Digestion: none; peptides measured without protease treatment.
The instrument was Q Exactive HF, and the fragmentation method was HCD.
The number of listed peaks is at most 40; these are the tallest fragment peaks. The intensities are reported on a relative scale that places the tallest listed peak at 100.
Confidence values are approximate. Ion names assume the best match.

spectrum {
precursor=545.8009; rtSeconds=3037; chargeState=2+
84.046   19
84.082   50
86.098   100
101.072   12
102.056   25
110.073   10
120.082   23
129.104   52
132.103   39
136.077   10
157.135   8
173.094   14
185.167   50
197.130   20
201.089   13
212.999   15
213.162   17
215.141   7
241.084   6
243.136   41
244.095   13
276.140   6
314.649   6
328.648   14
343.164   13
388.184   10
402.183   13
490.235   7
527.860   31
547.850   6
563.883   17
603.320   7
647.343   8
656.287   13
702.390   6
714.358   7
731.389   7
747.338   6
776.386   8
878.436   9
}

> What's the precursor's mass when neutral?
Multiplying (m/z − 1.00728) by 2 gives a neutral mass of 1089.587 Da.

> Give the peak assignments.
immonium L/I 86.098, a2 185.167, immonium K-17 84.082, y2-18 243.136, y1 132.103, immonium E 102.056, immonium E-18 84.046, b2 213.162, internal-DVQ 343.164, immonium Q 101.072, y7 878.436, b5 603.320, internal-M[+15.9949]KDV 490.235, b6 702.390

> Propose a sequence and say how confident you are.
VLM[+15.9949]KDVQEI
Estimated probability: 99%

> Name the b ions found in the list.
b2, b5 and b6.

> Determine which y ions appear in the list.
y1 and y7.

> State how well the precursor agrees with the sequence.
The computed m/z is 545.7943; the error is therefore +12.1 ppm.

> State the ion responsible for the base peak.
Peak m/z 86.098 -> immonium L/I: the immonium ion of leucine or isoleucine.